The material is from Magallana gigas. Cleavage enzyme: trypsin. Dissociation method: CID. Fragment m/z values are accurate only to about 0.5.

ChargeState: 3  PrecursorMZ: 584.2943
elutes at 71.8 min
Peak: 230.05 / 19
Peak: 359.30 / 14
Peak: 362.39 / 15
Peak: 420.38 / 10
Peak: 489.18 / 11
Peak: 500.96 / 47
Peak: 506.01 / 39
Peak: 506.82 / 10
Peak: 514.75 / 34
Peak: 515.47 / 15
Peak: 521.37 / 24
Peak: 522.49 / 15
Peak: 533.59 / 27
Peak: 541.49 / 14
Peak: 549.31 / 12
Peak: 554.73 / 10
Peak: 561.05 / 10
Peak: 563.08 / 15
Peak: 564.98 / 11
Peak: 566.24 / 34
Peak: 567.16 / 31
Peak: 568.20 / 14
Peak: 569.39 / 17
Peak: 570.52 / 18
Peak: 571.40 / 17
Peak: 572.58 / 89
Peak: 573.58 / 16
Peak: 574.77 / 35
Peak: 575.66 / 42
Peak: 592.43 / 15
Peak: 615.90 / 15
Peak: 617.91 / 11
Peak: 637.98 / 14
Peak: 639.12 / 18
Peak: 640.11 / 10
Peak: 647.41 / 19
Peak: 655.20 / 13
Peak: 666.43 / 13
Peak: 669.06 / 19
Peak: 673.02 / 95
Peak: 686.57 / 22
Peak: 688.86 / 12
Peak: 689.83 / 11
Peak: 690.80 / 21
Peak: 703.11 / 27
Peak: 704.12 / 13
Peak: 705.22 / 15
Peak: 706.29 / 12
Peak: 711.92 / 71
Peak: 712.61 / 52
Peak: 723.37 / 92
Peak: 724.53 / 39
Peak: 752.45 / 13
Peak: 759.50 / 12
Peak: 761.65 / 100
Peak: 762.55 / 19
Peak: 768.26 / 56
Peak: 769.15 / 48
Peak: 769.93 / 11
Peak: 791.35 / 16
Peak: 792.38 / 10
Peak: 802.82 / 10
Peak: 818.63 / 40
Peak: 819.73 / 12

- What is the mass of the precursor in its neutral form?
  A neutral mass of 1749.861 Da follows from (m/z − 1.00728) × 3.

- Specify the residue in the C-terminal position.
  K = lysine.

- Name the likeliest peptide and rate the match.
  DNVEEVKTLMATWSK (0.99)

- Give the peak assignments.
  b2 = 230.05, y3 = 420.38, b9 2+ = 514.75, y4 = 521.37, y9 2+ = 533.59, y5 = 592.43, b11 2+ = 615.90, y11 2+ = 647.41, b12 2+ = 666.43, y12 2+ = 711.92, y6 = 723.37, y6 M+1 = 724.53, b13 2+ = 759.50, y13 2+ = 761.65, y14 2+ = 818.63

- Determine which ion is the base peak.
  The signal at m/z 761.65 is annotated y13 2+: the last 13 residues (VEEVKTLMATWSK), charge 2+.

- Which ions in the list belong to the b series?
  b2, b9, b11, b12 and b13.

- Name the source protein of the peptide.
  Dynein beta chain, ciliary (CGI_10005381, K1PAG1), residues 785 to 799; the same sequence is also encoded elsewhere (other genes: 1).